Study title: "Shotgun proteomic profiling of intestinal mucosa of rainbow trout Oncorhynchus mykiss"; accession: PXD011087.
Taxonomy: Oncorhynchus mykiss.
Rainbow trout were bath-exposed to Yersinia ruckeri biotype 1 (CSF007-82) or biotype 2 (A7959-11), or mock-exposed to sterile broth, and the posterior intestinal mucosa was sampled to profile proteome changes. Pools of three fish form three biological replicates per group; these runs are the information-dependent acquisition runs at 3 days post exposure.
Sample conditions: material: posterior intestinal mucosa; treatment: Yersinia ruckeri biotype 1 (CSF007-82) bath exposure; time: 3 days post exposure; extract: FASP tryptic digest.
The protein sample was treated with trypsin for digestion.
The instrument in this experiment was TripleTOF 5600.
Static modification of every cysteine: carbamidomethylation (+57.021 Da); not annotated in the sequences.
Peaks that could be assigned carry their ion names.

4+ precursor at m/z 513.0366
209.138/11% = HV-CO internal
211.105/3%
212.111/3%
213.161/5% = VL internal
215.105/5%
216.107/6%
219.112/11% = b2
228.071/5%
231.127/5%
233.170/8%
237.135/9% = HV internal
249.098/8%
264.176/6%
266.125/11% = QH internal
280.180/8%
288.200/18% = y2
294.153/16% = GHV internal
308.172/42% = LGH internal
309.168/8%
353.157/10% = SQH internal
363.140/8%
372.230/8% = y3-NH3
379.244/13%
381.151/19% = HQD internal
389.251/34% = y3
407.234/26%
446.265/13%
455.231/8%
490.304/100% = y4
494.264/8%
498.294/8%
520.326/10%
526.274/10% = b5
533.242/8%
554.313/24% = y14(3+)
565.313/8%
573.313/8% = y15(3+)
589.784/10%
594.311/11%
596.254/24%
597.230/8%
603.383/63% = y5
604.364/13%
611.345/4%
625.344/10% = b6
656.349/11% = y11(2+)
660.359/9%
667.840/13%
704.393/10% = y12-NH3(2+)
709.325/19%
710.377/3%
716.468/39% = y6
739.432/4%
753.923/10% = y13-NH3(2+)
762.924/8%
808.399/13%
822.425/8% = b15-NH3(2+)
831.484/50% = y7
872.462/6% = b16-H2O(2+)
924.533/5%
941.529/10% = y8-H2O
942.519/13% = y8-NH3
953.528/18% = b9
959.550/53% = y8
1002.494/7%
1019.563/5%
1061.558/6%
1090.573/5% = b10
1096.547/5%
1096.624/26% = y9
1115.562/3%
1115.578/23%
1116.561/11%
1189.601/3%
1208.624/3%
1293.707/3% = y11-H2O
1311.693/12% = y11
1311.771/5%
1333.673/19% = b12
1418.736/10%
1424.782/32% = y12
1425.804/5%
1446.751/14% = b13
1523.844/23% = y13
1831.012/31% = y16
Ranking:
1. AFLGHVLSQHQDLLTTIR (confident, 99%)
Mods: none
Formula: C92H149N27O26
Calculated mass: 2048.1167 Da
Bonds covered: 14 of 17
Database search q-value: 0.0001
Protein match: ATP synthase subunit alpha (LOC110536328, A0A8C7QQY1)
Position in protein: 523-540
Organism: Oncorhynchus mykiss
Measured neutral mass: 2048.117 Da